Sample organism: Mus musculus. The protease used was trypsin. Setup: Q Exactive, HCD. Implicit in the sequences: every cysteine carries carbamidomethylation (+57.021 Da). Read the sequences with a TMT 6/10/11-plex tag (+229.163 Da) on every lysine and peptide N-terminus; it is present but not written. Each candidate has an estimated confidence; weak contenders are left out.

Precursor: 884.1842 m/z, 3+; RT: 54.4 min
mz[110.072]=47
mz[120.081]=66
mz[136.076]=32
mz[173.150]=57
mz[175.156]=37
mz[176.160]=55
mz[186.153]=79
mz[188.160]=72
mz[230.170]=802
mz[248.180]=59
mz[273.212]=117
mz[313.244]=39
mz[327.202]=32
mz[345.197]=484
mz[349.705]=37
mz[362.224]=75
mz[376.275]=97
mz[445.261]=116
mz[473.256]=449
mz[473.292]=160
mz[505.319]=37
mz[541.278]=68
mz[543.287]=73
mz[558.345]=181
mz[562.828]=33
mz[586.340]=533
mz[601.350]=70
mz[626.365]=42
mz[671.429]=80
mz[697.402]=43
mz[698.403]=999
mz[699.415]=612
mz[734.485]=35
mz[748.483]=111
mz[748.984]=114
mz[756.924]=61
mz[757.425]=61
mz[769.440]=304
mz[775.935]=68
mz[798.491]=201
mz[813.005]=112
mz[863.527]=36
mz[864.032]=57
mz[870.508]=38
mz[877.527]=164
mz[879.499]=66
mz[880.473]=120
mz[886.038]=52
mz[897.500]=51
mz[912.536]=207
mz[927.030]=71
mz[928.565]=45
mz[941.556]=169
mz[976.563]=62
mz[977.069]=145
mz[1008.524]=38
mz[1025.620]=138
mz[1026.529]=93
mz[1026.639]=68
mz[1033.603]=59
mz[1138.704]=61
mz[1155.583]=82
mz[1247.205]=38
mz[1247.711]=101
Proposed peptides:
1. DQLIVNLLKEEQAPQN[Ammonia-loss]K	70%
Matched peaks:
230.170: intact tag
327.202: int(IVN)
345.197: b1
349.705: y4++
376.275: y1
445.261: a2
473.256: b2
473.292: y2
558.345: a3
586.340: b3
601.350: y3
698.403: y4
748.483: b9++
748.984: b9++ 13C
756.924: y9++
757.425: y9++ 13C
769.440: y5
798.491: b5
813.005: b10++
877.527: b11++
880.473: y6-NH3
897.500: y6
912.536: b6
927.030: y12++
941.556: b12++
976.563: y13++
977.069: b13++
1008.524: y7-H2O
1025.620: b7
1138.704: b8
1155.583: y8